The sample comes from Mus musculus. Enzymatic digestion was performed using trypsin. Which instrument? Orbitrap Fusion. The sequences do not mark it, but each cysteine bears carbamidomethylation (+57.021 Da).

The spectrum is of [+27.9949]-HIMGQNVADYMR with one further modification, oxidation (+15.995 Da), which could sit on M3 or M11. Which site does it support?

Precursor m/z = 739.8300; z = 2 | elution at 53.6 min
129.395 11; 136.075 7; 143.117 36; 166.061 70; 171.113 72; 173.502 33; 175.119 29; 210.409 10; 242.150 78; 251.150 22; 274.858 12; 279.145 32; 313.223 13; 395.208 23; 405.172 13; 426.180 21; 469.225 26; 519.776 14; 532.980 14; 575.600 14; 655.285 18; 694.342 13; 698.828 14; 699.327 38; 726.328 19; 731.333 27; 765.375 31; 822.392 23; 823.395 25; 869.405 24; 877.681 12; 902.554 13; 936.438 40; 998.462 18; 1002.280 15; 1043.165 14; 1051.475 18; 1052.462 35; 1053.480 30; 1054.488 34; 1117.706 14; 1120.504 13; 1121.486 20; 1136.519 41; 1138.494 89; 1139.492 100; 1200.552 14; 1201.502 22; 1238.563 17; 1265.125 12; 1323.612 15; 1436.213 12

[+27.9949]-HIM[+15.9949]GQNVADYMR, modified at M3. What is seen for b3 at 426.180, y3 at 469.225 and y9 at 1053.480 fits M3 and does not fit M11.

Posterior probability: 85%
Assigned peaks:
m/z 175.119: y1 +R
m/z 469.225: y3 +YM
m/z 655.285: y5 +AD
m/z 1053.480: y9
m/z 166.061: b1 +[+27.9949]-H
m/z 279.145: b2 +I
m/z 426.180: b3 +M[+15.9949]
m/z 1136.519: y10-CH4SO
m/z 251.150: a2
m/z 136.075: imm(Y)
m/z 1054.488: y9 M+1